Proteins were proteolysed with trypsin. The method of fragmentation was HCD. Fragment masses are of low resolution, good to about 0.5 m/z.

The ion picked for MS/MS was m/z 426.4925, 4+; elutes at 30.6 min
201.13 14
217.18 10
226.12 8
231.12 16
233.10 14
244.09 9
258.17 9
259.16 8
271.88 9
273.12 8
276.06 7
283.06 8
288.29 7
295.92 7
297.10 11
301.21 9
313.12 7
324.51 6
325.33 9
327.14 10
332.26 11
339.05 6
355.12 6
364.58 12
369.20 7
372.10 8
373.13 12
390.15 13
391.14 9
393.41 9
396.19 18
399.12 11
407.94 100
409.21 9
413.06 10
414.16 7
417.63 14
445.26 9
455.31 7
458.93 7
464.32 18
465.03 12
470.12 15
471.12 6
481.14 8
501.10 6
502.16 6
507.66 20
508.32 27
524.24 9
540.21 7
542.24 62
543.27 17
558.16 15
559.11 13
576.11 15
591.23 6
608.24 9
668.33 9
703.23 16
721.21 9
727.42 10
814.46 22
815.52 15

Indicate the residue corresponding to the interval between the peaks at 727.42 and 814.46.
Observed difference: 87.04. Matching residue: serine (S). Residue mass: 87.03.

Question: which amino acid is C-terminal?
It is lysine (K).

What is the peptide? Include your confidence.
QFNEGLSLSGKPLGKK (99%)

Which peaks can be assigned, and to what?
258.17 y2-NH3 or b2-H2O, 276.06 b2, 332.26 y3, 372.10 b3-H2O, 373.13 b3-NH3, 390.15 b3, 407.94 y8++, 445.26 y4, 455.31 y9-H2O++, 464.32 y9++, 501.10 b4-H2O, 542.24 y5, 543.27 y5 13C, 558.16 b5-H2O, 576.11 b5, 727.42 y7, 814.46 y8, 815.52 y8 13C

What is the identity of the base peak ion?
The ion y8++ accounts for m/z 407.94: the last 8 residues (SGKPLGKK), charge 2+.